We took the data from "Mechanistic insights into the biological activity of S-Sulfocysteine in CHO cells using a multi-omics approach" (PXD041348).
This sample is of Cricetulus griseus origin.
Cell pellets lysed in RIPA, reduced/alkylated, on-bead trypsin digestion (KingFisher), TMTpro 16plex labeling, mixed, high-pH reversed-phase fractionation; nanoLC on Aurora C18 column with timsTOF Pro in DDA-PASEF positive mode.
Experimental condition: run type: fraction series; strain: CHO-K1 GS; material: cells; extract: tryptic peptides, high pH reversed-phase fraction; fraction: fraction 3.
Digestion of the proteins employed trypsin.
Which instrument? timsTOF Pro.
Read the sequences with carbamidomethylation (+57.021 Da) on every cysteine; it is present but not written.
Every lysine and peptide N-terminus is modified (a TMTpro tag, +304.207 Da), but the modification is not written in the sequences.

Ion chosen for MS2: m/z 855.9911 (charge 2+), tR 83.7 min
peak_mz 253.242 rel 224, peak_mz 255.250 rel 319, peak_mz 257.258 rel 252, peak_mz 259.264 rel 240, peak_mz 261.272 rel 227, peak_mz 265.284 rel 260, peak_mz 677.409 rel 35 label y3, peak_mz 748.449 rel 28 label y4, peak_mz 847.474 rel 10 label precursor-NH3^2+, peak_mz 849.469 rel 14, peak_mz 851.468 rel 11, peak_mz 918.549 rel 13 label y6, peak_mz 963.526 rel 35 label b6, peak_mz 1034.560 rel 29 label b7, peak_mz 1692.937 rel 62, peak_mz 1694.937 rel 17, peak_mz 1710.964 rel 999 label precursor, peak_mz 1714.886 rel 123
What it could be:
1) TICNGIAPEK [90%]
Modifications: only the fixed ones
Formula: C62[13C]14H129N15[15N]4O22S
Theoretical neutral mass: 1709.9631 Da
Bond coverage: 3 of 9
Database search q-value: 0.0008
Neutral mass: 1709.968 Da
Stretches of unproven order: T1-N4, G5-I6, P8-K10